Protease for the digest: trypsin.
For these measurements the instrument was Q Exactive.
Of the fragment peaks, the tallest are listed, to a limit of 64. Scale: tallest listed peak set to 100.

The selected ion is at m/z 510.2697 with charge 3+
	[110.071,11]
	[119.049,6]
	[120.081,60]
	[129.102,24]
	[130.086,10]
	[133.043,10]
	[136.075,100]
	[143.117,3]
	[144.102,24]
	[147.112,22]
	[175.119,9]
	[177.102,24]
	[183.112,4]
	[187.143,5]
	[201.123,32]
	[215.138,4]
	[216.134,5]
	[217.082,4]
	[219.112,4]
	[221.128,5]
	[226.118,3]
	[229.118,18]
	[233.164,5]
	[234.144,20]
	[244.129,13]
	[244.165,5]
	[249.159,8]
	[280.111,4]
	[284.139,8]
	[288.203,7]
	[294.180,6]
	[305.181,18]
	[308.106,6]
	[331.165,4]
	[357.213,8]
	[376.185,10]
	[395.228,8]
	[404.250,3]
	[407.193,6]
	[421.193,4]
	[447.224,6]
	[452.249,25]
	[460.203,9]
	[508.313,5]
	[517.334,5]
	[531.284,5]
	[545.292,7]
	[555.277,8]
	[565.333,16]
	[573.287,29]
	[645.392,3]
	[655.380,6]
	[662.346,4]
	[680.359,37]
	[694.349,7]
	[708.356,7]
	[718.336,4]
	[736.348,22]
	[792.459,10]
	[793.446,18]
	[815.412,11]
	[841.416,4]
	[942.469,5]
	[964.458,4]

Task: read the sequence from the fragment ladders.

The neutral mass of the precursor (m/z 510.2697, 3+) is 1527.787 Da.

y-ion series, C-terminus onward, starting at 19.018 (water plus a proton):
y1 147.112: +128.094 = K
y2 234.144: +87.032 = S
y3 305.181: +71.037 = A
y4 452.249: +147.068 = F
y5 565.333: +113.084 = L/I
y6 680.359: +115.026 = D
y7 793.446: +113.087 = L/I
Gap between the last y ion and the whole peptide (MH+): 735.35 = an unread stretch

Series: b; read from: N-terminus; start: a proton (1.007):
b2 244.129: +243.122 = a gap that may be D + K, or R + S (this step gives no order)
b4 460.203: +216.074 = a gap that may be D + T, or E + S (this step gives no order)
b5 573.287: +113.084 = L/I
b6 736.348: +163.061 = Y
b8 964.458: +228.110 = a gap that may be D + L/I, or E + V, or M + P (this step gives no order)

These singly charged ions give only part of the sequence: <243.122><216.074>LYLDLFASK. L is written for L/I.

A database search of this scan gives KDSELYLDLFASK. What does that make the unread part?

- KD: calculated 243.122, observed 243.122
- SE: calculated 216.075, observed 216.074
The whole peptide comes to 1527.782 Da, against 1527.787 measured.

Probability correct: 99%
Fragment ions:
- 136.075: Y immonium
- 120.081: F immonium
- 680.359: y6
- 201.123: int. LD-CO
- 573.287: b5
- 452.249: y4
- 129.102: y1-H2O
- 736.348: b6
- 147.112: y1
- 234.144: y2
- 305.181: y3
- 229.118: int. LD
- 793.446: y7
- 565.333: y5
- 244.129: b2
- 130.086: y1-NH3
- 376.185: int. DLF
- 460.203: b4
- 555.277: b5-H2O
- 545.292: a5
- 708.356: a6
- 447.224: int. DLFA
- 216.134: a2
- 964.458: b8
- 217.082: int. SE
- 718.336: b6-H2O
- 219.112: int. FA
- 662.346: y6-H2O
- 226.118: b2-H2O